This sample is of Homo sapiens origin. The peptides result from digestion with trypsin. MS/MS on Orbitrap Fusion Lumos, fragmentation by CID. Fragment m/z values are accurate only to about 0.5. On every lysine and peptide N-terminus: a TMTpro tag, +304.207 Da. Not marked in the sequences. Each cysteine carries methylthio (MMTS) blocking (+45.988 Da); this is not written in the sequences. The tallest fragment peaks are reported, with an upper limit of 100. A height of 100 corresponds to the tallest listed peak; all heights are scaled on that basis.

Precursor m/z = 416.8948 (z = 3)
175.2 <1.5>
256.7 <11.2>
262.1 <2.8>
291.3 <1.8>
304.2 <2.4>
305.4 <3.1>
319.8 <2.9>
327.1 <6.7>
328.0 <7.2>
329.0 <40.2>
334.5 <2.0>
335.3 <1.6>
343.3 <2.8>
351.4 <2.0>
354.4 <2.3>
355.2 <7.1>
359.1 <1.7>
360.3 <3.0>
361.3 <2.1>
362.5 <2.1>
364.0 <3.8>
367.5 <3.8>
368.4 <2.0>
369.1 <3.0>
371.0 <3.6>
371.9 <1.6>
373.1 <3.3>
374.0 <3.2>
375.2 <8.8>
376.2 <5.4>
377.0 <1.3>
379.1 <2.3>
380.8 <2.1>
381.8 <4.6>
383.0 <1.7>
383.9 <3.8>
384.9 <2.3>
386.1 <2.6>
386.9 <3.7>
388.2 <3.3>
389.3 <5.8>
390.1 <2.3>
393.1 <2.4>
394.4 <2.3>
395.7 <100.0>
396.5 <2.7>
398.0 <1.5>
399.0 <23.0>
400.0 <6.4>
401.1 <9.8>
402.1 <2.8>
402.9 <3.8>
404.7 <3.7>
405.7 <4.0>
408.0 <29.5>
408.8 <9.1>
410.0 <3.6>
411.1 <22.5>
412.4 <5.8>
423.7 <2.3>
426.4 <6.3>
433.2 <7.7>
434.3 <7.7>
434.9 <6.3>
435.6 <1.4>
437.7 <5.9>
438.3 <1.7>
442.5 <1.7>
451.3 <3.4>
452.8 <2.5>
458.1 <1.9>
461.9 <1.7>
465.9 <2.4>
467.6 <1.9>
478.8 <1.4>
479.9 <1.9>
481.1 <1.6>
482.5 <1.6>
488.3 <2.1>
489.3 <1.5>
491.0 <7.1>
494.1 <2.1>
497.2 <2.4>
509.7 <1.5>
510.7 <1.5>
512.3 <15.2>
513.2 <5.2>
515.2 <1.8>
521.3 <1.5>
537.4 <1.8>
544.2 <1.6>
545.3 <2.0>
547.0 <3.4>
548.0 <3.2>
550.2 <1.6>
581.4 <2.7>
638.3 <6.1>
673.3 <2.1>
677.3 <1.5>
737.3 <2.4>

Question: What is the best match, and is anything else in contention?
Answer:
  EM(ox)GVHISR - 0.99

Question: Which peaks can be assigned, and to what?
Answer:
ion	m/z
y2	262.1
y3	375.2
y4	512.3
y4++	256.7
y7++	408.0
b2	581.4
b3	638.3
b4	737.3
p-H2O+++	411.1
y4 isotope	513.2

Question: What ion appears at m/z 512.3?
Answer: The signal at m/z 512.3 corresponds to y4, namely the last 4 residues (HISR), charge 1+.